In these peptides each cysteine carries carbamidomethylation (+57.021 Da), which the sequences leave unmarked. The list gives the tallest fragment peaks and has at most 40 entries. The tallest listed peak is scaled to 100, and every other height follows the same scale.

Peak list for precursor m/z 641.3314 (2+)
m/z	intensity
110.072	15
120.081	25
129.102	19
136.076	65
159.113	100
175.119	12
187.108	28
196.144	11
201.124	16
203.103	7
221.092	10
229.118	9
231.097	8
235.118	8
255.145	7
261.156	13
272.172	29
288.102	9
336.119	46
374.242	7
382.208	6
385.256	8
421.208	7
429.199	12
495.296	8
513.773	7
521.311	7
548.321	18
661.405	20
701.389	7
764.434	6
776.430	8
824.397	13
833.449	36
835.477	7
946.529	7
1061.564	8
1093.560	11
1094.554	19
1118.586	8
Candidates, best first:
1) YGDLGDIYIPR (90%)
Mods: none; Elemental formula: C59H88N14O18; Intensity explained: 46%; Backbone bonds with an ion: 10 of 10; Observed mass: 1280.648 Da; Order not shown by the fragments: none
Annotated peaks:
- 136.08: immonium Y
- 175.12: y1
- 201.12: int DL-CO
- 221.09: b2
- 229.12: int DL
- 255.15: y2-NH3
- 272.17: y2
- 336.12: b3
- 385.26: y3
- 548.32: y4
- 661.41: y5
- 776.43: y6
- 833.45: y7
- 946.53: y8
- 1061.56: y9
- 1118.59: y10

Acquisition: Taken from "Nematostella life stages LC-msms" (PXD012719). The specimen is from Nematostella vectensis. The digesting enzyme was trypsin. Fragmentation by HCD; spectra measured on Q Exactive.